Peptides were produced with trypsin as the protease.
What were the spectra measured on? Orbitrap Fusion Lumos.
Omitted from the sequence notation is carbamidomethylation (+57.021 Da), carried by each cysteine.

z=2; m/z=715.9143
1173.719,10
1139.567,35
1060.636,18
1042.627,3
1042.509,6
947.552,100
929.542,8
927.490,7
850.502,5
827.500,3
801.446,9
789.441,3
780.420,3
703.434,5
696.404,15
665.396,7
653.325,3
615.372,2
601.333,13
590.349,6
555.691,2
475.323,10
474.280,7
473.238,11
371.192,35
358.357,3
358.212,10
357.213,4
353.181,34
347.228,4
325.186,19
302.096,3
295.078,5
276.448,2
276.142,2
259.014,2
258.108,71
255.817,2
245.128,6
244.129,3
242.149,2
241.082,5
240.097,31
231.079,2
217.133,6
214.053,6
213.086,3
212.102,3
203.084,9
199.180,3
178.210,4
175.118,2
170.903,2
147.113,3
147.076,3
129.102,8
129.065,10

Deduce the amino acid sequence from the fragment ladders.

With a charge of 2+, the precursor at m/z 715.9143 amounts to 1429.814 Da as a neutral molecule.

y ladder from the C-terminus, baseline water + proton = 19.018:
y1 147.113: +128.095 = K
y3 347.228: +200.115 = a gap that fits L/I + S, or T + V (order open)
y4 475.323: +128.095 = K
y5 590.349: +115.026 = D
y6 703.434: +113.085 = L/I
y7 850.502: +147.068 = F
y8 947.552: +97.050 = P
y9 1060.636: +113.084 = L/I
y10 1173.719: +113.083 = L/I
What is left from the last y ion to MH+: 257.10 = a gap that fits A + W, or C(+57.02) + P, or E + Q (order open)

In the b series, reading runs from the N-terminus and begins at a proton (1.007):
b2 258.108: +257.101 = a gap that fits A + W, or C(+57.02) + P, or E + Q (order open)
b3 371.192: +113.084 = L/I

Partial sequence: (257.101 Da)LLPFLDK(200.115 Da)K. I and L are not distinguished.

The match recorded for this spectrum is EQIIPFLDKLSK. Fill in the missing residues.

257.101 = EQ (calculated 257.101)
200.115 = LS (calculated 200.116)
The whole peptide comes to 1429.818 Da, against 1429.814 measured.

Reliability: secure, 99%
Labelled peaks:
| m/z | ion |
|---|---|
| 147.11 | y1+ |
| 347.23 | y3+ |
| 475.32 | y4+ |
| 590.35 | y5+ |
| 703.43 | y6+ |
| 850.50 | y7+ |
| 947.55 | y8+ |
| 474.28 | y8++ |
| 1060.64 | y9+ |
| 1173.72 | y10+ |
| 258.11 | b2+ |
| 371.19 | b3+ |
| 129.10 | y1-H2O+ |
| 929.54 | y8-H2O+ |
| 1042.63 | y9-H2O+ |
| 240.10 | b2-H2O+ |
| 241.08 | b2-NH3+ |
| 353.18 | b3-H2O+ |
| 217.13 | int(PF-CO) |
| 242.15 | int(QI) |
| 244.13 | int(DK) |
| 245.13 | int(PF) |
| 357.21 | int(LDK) |
| 358.21 | int(IPF) |
| 473.24 | int(PFLD) |
| 601.33 | int(PFLDK) |